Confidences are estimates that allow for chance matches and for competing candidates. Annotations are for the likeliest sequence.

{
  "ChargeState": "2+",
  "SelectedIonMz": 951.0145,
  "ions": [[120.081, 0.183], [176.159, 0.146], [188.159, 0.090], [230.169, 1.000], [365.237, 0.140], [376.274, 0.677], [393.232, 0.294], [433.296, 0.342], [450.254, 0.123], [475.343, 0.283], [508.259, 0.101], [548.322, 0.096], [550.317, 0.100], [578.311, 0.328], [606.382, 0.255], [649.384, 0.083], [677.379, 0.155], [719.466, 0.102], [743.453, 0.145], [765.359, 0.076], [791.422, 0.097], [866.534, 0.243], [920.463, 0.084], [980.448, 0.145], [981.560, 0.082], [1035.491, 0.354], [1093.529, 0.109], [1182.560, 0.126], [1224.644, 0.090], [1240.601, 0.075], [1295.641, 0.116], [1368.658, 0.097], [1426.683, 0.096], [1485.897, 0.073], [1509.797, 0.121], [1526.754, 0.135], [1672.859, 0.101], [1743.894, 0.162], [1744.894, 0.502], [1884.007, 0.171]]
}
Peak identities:
| m/z | ion |
|---|---|
| 376.274 | y1 |
| 475.343 | y2 |
| 606.382 | y3 |
| 719.466 | y4 |
| 866.534 | y5 |
| 981.560 | y6 |
| 1224.644 | y8 |
| 393.232 | b1 |
| 450.254 | b2 |
| 578.311 | b3 |
| 677.379 | b4 |
| 791.422 | b5 |
| 920.463 | b6 |
| 1035.491 | b7 |
| 1182.560 | b8 |
| 1295.641 | b9 |
| 1426.683 | b10 |
| 365.237 | a1 |
| 550.317 | a3 |
| 649.384 | a4 |
| 120.081 | imm. F |
| 230.169 | intact tag |
Top candidate: (tmt)-YGQVNEDFLMVK(tmt)
Confidence: 0.99
Modifications: a TMT 6/10/11-plex tag on the N-terminus and a TMT 6/10/11-plex tag on K12
Molecular formula: C81[13C]8H139N17[15N]2O24S
Precursor error: -1.4 ppm
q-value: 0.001
Protein: 60S ribosomal protein L3 (NEMVEDRAFT_v1g237519, A7SU78)
Residues: 324-335
Specificity: one end was not made by the enzyme

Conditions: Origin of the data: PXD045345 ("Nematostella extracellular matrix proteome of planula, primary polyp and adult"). Material from Nematostella vectensis was analysed. Recorded for this sample: material: decellularized mesoglea (extracellular matrix). Digestion: trypsin. MS used: Q Exactive.